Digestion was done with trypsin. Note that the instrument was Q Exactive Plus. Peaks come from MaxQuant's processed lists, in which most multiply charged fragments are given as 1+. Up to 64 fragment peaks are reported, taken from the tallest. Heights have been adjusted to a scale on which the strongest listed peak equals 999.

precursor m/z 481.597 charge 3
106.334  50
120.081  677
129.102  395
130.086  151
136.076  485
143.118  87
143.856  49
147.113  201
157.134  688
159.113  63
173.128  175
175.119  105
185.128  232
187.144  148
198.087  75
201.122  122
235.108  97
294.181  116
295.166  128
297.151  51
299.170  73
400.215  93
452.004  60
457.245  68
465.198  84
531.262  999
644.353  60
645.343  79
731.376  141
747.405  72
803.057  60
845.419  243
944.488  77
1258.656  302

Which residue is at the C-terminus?
R, that is, arginine.

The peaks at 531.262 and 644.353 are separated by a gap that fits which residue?
The spacing comes out at 113.091. That corresponds to leucine or isoleucine (L/I), residue mass 113.084.

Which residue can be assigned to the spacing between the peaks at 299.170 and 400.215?
The separation is 101.045, consistent with threonine (T) at residue mass 101.048.

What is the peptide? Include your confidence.
ALNTVVNSINNQR - 0.99

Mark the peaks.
[(531.262, "y4"), (157.134, "a2"), (1258.656, "y11"), (845.419, "y7"), (185.128, "b2"), (173.128, "int(TV-CO)"), (731.376, "y6"), (201.122, "int(TV)"), (175.119, "y1"), (400.215, "b4"), (944.488, "y8"), (299.170, "b3"), (644.353, "y5")]

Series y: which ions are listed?
y1, y4, y5, y6, y7, y8 and y11.